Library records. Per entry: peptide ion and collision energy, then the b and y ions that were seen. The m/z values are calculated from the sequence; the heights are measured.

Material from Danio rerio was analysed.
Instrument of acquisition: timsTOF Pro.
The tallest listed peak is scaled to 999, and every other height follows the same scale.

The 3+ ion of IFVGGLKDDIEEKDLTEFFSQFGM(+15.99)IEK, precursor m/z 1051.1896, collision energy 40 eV
261.160(504) "b2"
276.155(336) "y2"
360.228(765) "b3"
389.239(93) "y3"
536.275(364) "y4"
593.296(336) "y5"
658.840(336) "b12^2"
740.345(588) "y12^2"
740.365(243) "y6"
780.401(541) "b14^2"
836.943(504) "b15^2"
887.467(999) "b16^2"
918.448(411) "y15^2"
951.988(411) "b17^2"
955.455(495) "y8"
982.969(103) "y16^2"
1025.523(401) "b18^2"
1099.057(224) "b19^2"
1102.524(318) "y9"
1396.670(420) "y24^2"
1438.707(607) "b25^2"

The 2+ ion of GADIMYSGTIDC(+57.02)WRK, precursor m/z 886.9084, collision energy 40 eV
244.093(828) "b3"
303.214(442) "y2"
357.177(442) "b4"
488.217(428) "b5"
489.293(514) "y3"
649.324(599) "y4"
651.281(157) "b6"
738.313(400) "b7"
764.351(999) "y5"
795.334(400) "b8"
877.435(400) "y6"
896.382(157) "b9"
978.483(328) "y7"
1009.466(414) "b10"
1035.504(128) "y8"
1122.536(757) "y9"
1124.493(128) "b11"
1285.599(128) "y10"
1416.640(300) "y11"

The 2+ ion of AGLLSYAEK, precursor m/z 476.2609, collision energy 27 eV
276.155(204) "y2"
347.193(464) "y3"
510.256(359) "y4"
597.288(711) "y5"
605.329(162) "b6"
710.372(999) "y6"
823.456(148) "y7"
880.477(239) "y8"

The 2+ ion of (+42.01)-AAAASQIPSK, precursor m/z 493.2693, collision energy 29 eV
185.092(208) "b2"
256.129(136) "b3"
327.166(29) "b4"
331.198(133) "y3"
414.198(172) "b5"
655.341(182) "b7"
659.372(723) "y6"
730.409(999) "y7"
801.446(282) "y8"
839.426(123) "b9"
872.484(101) "y9"

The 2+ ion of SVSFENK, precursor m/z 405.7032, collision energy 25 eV
261.156(443) "y2"
390.198(715) "y3"
537.267(999) "y4"
624.299(873) "y5"
723.367(209) "y6"